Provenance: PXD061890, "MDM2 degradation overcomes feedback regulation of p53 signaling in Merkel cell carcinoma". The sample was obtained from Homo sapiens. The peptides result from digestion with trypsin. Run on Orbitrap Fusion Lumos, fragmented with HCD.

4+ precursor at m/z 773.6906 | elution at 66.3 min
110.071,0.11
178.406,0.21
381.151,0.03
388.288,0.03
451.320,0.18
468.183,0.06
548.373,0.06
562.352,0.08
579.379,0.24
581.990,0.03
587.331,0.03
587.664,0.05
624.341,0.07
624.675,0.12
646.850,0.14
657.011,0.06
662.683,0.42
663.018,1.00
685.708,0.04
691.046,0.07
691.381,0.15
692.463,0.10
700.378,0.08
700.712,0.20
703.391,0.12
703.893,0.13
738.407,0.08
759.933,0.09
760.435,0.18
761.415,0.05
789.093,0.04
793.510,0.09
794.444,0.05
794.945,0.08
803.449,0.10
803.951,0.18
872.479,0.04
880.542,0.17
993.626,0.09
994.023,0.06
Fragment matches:
mz,ion
451.320,y1 +K[+304.2071]
579.379,y2 +Q
692.463,y3 +I
793.510,y4 +T
880.542,y5 +S
993.626,y6 +L
646.850,b8^2+
703.391,b9^2+ +L
759.933,b10^2+ +I
803.449,b11^2+ +S
624.341,b13^3+ +HQ
662.683,b14^3+ +D
700.378,b15^3+ +I
562.352,y2-NH3
794.444,b11-H2O^2+
381.151,int. HQD
468.183,int. SHQD
110.071,immonium H
624.675,b13^3+ 13C
700.712,b15^3+ 13C
703.893,b9^2+ 13C
794.945,b11-H2O^2+ 13C
803.951,b11^2+ 13C
Sequences that fit:
* [+304.2071]-YRPQTLNDLISHQDILSTIQK[+304.2071] (very high)
Molecular formula: C125[13C]14H229N33[15N]4O41
Calculated mass: 3090.7323 Da
Mass error: +0.3 ppm
Share of listed intensity explained: 57%
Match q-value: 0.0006
Protein's organism: Homo sapiens
Precursor neutral mass: 3090.733 Da